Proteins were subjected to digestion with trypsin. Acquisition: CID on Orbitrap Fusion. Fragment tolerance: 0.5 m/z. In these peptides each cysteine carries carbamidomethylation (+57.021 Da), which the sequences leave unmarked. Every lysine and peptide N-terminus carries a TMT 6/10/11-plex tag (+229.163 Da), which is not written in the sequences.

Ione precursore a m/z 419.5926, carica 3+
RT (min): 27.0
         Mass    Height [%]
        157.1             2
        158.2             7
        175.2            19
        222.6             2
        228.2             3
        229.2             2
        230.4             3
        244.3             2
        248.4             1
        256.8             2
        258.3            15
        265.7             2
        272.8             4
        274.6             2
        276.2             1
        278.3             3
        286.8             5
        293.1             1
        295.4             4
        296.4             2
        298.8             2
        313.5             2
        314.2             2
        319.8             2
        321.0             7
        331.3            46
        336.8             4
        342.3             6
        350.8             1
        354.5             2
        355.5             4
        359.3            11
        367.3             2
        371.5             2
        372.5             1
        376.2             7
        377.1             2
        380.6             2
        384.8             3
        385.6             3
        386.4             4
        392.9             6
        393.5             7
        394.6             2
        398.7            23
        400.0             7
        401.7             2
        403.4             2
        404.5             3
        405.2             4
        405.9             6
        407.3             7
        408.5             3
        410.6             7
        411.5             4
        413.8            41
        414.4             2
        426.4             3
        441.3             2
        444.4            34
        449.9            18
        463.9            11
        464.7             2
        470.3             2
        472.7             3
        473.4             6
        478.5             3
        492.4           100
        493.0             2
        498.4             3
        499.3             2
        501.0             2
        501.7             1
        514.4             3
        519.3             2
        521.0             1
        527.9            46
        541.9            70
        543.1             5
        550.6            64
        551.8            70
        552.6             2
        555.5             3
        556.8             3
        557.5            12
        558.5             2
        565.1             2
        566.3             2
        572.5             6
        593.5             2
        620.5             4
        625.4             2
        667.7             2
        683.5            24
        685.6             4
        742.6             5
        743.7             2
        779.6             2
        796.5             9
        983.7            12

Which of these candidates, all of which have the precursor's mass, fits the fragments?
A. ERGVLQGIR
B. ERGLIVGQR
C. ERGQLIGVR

Choice C, ERGQLIGVR.

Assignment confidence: firm
Peaks accounted for: {"y1-NH3": 158.2, "y1": 175.2, "b2 2+": 258.3, "y3-NH3": 314.2, "y3": 331.3, "b1": 359.3, "b5-H2O 2+ or b5-NH3 2+": 398.7, "b5 2+": 407.3, "prec-H2O 3+": 413.8, "y4": 444.4, "y8 2+": 449.9, "b6 2+": 463.9, "b7 2+": 492.4, "b8 2+": 541.9, "y5": 557.5, "y5 iso1": 558.5, "b3": 572.5, "b4-NH3": 683.5, "y6": 685.6, "y7": 742.6, "y7 iso1": 743.7, "b5-NH3": 796.5, "b7": 983.7}